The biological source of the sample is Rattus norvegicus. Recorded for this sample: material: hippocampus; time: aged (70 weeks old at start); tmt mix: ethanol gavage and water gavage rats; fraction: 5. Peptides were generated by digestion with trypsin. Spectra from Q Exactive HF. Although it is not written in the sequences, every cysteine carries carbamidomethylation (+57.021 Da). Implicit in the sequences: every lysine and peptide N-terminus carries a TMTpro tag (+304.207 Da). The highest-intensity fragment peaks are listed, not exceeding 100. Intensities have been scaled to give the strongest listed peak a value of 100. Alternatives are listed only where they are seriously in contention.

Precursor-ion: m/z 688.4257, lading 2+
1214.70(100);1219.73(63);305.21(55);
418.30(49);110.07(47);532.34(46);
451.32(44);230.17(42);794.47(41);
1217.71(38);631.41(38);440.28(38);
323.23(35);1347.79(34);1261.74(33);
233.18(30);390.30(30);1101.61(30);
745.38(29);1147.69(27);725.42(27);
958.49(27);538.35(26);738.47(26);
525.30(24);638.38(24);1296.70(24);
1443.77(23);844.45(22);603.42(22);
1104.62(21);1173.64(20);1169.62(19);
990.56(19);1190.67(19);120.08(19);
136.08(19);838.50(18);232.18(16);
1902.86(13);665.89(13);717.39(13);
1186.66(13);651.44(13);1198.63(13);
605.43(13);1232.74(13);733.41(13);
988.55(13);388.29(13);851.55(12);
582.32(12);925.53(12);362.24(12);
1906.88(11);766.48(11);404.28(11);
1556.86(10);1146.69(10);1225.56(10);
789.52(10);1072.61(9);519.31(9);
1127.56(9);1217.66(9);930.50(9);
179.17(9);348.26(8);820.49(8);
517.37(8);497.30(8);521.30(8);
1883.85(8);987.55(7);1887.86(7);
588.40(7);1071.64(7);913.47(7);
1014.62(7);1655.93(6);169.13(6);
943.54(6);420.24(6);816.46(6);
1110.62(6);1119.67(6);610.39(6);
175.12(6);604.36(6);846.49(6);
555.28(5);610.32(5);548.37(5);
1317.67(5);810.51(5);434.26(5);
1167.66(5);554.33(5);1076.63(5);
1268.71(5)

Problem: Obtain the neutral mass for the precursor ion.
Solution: 1374.837 Da, which is the difference m/z − 1.00728 multiplied by 2.

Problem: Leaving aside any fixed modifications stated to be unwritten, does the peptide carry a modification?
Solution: No, none to report.

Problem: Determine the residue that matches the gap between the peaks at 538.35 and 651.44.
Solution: The residue matching the gap of 113.09 is leucine or isoleucine (L/I), residue mass 113.08.

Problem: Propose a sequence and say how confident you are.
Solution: {"GYLSLSK": "99%"}

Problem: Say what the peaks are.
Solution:
* 136.08 = imm. Y
* 305.21 = tag ion
* 362.24 = b1
* 451.32 = y1
* 497.30 = a2
* 525.30 = b2
* 538.35 = y2
* 610.39 = a3
* 638.38 = b3
* 651.44 = y3
* 725.42 = b4
* 738.47 = y4
* 810.51 = a5
* 820.49 = b5-H2O
* 838.50 = b5
* 851.55 = y5
* 925.53 = b6
* 1014.62 = y6

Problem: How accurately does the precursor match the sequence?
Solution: Theoretical m/z = 688.4257, thus error = 0.0 ppm.